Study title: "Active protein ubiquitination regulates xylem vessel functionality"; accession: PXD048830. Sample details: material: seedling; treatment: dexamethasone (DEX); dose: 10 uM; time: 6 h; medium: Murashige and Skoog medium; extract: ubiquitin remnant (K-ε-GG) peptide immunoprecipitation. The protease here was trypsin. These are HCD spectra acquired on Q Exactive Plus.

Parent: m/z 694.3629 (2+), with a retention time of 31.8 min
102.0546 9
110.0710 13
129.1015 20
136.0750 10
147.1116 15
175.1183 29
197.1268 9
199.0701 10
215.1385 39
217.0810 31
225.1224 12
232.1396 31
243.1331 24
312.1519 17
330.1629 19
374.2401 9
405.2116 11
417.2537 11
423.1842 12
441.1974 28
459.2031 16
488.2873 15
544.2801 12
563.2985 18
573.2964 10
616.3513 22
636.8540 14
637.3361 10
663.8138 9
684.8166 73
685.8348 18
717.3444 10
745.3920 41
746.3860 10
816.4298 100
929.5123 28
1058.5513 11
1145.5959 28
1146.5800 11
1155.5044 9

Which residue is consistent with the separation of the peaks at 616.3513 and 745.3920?
The interval measures 129.0407 and matches glutamate (E), residue mass 129.0426.

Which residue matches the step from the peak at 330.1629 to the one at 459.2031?
The observed gap, 129.0402, agrees with the residue mass of glutamate (E), 129.0426.

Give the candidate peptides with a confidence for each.
ELSEIAEQAK(+114.04)R
ID confidence: near certain

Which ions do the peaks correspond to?
816.4298 = y6; 745.3920 = y5; 215.1385 = a2; 217.0810 = int. SE; 175.1183 = y1; 929.5123 = y7; 441.1974 = b4-H2O; 1145.5959 = y9; 243.1331 = b2; 616.3513 = y4; 330.1629 = b3; 312.1519 = b3-H2O; 459.2031 = b4; 488.2873 = y3; 225.1224 = b2-H2O; 417.2537 = y2; 1058.5513 = y8; 573.2964 = y9^2; 199.0701 = int. SE-H2O; 102.0546 = a1